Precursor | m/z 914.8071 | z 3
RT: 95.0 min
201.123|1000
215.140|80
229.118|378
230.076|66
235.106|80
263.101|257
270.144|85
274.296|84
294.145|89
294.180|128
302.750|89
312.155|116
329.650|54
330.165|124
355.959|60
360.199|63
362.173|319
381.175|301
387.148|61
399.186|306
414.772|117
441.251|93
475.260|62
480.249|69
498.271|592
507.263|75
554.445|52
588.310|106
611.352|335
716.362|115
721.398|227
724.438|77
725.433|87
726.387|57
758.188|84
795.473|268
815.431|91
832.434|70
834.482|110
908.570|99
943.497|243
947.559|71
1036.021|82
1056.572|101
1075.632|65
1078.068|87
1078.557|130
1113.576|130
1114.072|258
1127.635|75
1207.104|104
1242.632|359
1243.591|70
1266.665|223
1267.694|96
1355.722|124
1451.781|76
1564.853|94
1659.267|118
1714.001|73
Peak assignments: 294.180 y2 +FK, 441.251 y3 +F, 498.271 y4 +G, 611.352 y5 +I, 724.438 y6 +I, 795.473 y7 +A, 908.570 y8 +I, 1266.665 y11 +DNE, 1078.557 y18^2+, 1114.072 y19^2+ +A, 1207.104 y21^2+ +SV, 229.118 b2 +DL, 330.165 b3 +T, 312.155 b3-18, 399.186 b4-18, 201.123 a2, 215.140 int(LT), 230.076 int(DN), 387.148 int(ADAE)
Ranked matches:
- DLTSVADAEQFLK[Carboxymethyl]DNEIAIIGFFK | 35%
Observed mass: 2741.399 Da

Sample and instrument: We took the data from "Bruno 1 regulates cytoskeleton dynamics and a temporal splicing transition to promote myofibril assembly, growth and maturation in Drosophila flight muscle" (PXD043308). The sample was prepared from Drosophila melanogaster. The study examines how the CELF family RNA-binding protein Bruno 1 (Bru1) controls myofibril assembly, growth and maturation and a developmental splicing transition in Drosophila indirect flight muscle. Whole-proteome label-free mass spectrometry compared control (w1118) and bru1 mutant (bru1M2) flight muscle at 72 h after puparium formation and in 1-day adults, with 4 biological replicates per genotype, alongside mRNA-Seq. Sample conditions: material: flight muscle. Proteins were digested with trypsin. These are HCD spectra acquired on Q Exactive HF.